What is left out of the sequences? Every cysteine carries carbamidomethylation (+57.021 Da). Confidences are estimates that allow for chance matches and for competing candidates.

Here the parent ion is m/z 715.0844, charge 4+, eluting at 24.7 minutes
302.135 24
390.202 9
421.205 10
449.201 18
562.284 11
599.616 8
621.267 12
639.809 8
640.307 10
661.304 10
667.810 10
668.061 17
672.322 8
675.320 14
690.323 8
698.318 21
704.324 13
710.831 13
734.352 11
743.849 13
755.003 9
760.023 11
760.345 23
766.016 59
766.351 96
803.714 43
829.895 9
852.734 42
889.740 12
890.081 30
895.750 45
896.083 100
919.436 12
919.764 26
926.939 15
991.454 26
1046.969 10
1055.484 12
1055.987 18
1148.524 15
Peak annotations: 621.27: y5; 734.35: y6; 639.81: y11++; 675.32: y12++; 743.85: y13++; 829.90: y15++; 926.94: y17++; 991.45: y18++; 661.30: y18+++; 1055.48: y19++; 1148.52: y20++; 766.02: y20+++; 803.71: y21+++; 852.73: y22+++; 895.75: y23+++; 919.44: y24+++; 302.14: b3; 449.20: b4; 562.28: b5; 1046.97: y19-NH3++; 421.21: a4; 710.83: prec-NH3++++; 390.20: internal-EFL; 640.31: y11++ iso1; 766.35: y20+++ iso1; 896.08: y23+++ iso1; 919.76: y24+++ iso1; 1055.99: y19++ iso1
First choice: TAEFLWQEGHTAHATKDEAIEESEK (prob. 0.99)
Mods: none; Theoretical neutral mass: 2856.3202 Da; Cleavages seen: 14 of 24; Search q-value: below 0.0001; Precursor neutral mass: 2856.308 Da; Order not shown by the fragments: G9-H10, T11-A12, T15-A19, E21-K25

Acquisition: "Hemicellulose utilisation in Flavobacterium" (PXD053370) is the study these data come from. The analysed material came from Flavobacterium sp. F52. Experimental condition: strain: DSM2064 (UW101); material: whole cells; medium: minimal A medium with glucose. Enzymatic digestion was performed using trypsin. Instrument used: Orbitrap Fusion.